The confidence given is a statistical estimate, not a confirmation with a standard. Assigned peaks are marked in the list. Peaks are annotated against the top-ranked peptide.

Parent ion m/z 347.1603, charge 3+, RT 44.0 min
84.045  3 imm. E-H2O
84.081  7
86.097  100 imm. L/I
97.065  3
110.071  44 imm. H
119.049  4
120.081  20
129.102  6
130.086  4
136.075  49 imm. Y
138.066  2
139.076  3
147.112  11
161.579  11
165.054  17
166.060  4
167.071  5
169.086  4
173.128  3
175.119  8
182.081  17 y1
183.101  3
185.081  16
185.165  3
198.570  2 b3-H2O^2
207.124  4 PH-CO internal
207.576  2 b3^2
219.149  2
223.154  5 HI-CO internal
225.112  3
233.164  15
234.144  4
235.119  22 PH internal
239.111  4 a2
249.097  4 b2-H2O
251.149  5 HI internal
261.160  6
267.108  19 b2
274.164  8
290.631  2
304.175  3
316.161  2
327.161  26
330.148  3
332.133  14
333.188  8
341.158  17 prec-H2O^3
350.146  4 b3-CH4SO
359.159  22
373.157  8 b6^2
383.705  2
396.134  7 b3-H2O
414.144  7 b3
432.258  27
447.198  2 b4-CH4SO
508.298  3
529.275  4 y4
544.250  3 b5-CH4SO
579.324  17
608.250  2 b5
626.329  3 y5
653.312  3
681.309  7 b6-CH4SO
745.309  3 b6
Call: HEM(ox)PPHIY [probable]
Precursor mass error: -0.2 ppm
Intensity explained: 53%
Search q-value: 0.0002
Precursor neutral mass: 1038.459 Da
Specificity: one end was not made by the enzyme

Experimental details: Source species: Mus musculus. Peptides were produced with trypsin as the protease. Source instrument: Q Exactive Plus.